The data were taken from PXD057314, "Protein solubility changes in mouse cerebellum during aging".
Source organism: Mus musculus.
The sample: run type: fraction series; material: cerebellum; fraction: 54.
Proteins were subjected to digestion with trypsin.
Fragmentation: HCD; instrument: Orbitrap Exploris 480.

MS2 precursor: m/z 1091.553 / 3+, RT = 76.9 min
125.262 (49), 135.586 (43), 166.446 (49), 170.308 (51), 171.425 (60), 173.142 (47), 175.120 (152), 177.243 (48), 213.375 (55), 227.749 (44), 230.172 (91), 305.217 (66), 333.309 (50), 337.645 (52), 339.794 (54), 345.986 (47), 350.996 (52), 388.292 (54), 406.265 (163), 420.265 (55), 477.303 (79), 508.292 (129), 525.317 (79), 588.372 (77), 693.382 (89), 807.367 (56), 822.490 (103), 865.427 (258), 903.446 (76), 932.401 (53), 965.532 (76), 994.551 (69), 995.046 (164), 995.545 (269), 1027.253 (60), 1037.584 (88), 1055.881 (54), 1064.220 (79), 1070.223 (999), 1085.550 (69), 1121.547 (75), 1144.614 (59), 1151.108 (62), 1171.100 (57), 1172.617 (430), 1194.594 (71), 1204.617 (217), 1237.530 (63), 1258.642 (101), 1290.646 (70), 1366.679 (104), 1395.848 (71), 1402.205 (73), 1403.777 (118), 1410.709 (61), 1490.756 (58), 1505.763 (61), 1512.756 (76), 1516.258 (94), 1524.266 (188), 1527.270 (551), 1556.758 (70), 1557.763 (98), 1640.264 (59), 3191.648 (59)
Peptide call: (tmtpro)-TASEGDGGAAGGAGTAGGRPM(ox)SVAGSPLSPGPVR
Assignment confidence: 90%
Modified residues: a TMTpro tag on the N-terminus and oxidation on M21
Bonds covered: 10 of 33
Protein: Insulin receptor substrate 2 (Irs2, P81122)
Position in protein: 360-393
Taxon: Mus musculus
Neutral mass: 3271.637 Da
Peak annotations: 175.12 y1, 305.22 whole tag, 406.27 b1, 477.30 b2, 508.29 y5-NH3, 525.32 y5, 693.38 b4, 822.49 y8, 865.43 b6, 903.45 b19 2+, 1037.58 y11, 1070.22 prec-CH4SO 3+, 1085.55 prec-H2O 3+, 1121.55 b10, 1172.62 y28-CH4SO 2+, 1204.62 y28 2+, 1258.64 y30-CH4SO 2+, 1290.65 y30 2+, 1403.78 y15-CH4SO